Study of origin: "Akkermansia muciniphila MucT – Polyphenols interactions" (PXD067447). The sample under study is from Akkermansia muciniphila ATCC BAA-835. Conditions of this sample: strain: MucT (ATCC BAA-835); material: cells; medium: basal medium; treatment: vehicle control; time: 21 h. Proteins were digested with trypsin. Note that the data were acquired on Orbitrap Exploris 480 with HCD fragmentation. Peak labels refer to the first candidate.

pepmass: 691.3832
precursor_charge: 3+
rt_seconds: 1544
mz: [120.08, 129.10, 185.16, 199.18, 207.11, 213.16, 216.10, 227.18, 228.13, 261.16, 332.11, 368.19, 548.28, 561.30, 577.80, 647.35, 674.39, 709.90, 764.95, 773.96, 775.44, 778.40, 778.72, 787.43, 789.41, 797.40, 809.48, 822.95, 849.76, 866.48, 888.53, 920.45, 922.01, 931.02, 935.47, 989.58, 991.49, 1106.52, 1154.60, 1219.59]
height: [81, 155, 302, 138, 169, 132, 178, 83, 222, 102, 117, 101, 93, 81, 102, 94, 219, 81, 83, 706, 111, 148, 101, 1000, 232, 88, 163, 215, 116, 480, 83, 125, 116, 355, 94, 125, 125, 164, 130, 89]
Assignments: {"y5": 548.28, "y6 +V": 647.35, "y7 +K": 775.44, "y8 +L": 888.53, "y9 +T": 989.58, "y13(2+)": 674.39, "y15(2+) +PE": 787.43, "y16(2+) +A": 822.95, "b3 +AGV": 228.13}
Call: AGVISAPEGSTLTLKVSASQR
Certainty: secure, 99%
PTMs: none
Precursor error: +0.2 ppm
Matched intensity: 30%
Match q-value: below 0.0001
Protein match: Uncharacterized protein (Amuc_1985, B2UNT0)
Position in protein: 282-302
Order not fixed by the main ion series: A1-V3, I4-S5, P7-E8, G9-L12, S17-R21
Probably co-isolated: TNTISEREKQDQLLDAMDLEREK (4+), giving b2 216.10, y4 561.30, y6 789.41, y7 920.45, y8 991.49, y9 1106.52, y10 1219.59